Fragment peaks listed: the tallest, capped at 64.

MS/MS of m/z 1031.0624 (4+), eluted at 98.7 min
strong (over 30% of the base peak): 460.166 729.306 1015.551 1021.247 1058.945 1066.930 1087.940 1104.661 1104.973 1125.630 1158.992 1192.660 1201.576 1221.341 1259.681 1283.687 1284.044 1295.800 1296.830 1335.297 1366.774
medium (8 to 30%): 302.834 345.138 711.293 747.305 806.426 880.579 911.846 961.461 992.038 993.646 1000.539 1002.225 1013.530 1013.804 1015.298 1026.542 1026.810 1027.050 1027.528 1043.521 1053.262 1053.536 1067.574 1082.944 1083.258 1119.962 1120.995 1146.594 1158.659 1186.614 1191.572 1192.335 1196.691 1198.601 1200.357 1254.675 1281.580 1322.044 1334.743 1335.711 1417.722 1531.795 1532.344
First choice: ASDADSTVLSIGGSKPEDM[+15.9949]LWFHRALTLLIILRHLTK (confidence 90%)
Formula: C185H302N50O54S; Theoretical neutral mass: 4120.2143 Da; Share of listed intensity explained: 43%; Bonds covered: 12 of 36; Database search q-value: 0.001; Protein's organism: Mus musculus; Order not shown by the fragments: A1-A4, G13-K15, P16-L29, I31-K37
Peak labels: 1125.630 y_29^3; 1087.940 y_28^3; 1021.247 y_26^3; 1158.992 y_30^3+i; 1192.660 y_31^3+i; 1366.774 y_22^2; 729.306 b_8-H2O; 1259.681 y_33^3; 460.166 b_5; 1221.341 y_32^3; 1058.945 y_27^3; 1192.335 y_31^3; 1158.659 y_30^3; 345.138 b_4; 1043.521 b_29^3; 1026.810 p-NH3^4; 1026.542 p-H2O^4; 1002.225 y_25^3; 993.646 y_8; 880.579 y_7; 747.305 b_8

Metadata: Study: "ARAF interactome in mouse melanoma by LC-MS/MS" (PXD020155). Derived from Mus musculus. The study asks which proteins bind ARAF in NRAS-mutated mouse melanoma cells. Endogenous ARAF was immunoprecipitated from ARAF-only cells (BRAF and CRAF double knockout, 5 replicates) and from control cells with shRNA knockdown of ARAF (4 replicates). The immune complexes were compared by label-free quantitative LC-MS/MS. Sample conditions: strain: NRAS-mutated mouse melanoma cells; material: cultured melanoma cells; medium: HAM F-12 with 10% fetal bovine serum; extract: anti-ARAF immunoprecipitation, on-bead tryptic digest. Protease used: trypsin. For these measurements the instrument was Q Exactive HF-X and fragmentation was done by HCD.